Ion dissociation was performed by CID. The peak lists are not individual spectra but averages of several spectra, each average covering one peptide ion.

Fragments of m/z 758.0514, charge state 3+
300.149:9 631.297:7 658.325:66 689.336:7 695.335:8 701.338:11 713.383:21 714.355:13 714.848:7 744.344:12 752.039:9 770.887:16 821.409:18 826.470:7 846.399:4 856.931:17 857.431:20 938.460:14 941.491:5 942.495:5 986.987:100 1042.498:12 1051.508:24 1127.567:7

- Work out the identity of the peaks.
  {"713.383": "y6", "826.470": "y7", "941.491": "y8", "1127.567": "y9", "714.355": "y11 2+", "770.887": "y12 2+", "821.409": "y13 2+", "856.931": "y14 2+", "938.460": "y15 2+", "986.987": "y16 2+", "658.325": "y16 3+", "1051.508": "y17 2+", "701.338": "y17 3+", "300.149": "b3", "631.297": "b6", "1042.498": "y17-H2O 2+", "752.039": "p-H2O 3+", "714.848": "y11 2+ M+1", "857.431": "y14 2+ M+1", "942.495": "y8 M+1"}

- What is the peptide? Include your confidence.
  #1 GIEPYATLYHWDLPNNLQK [secure]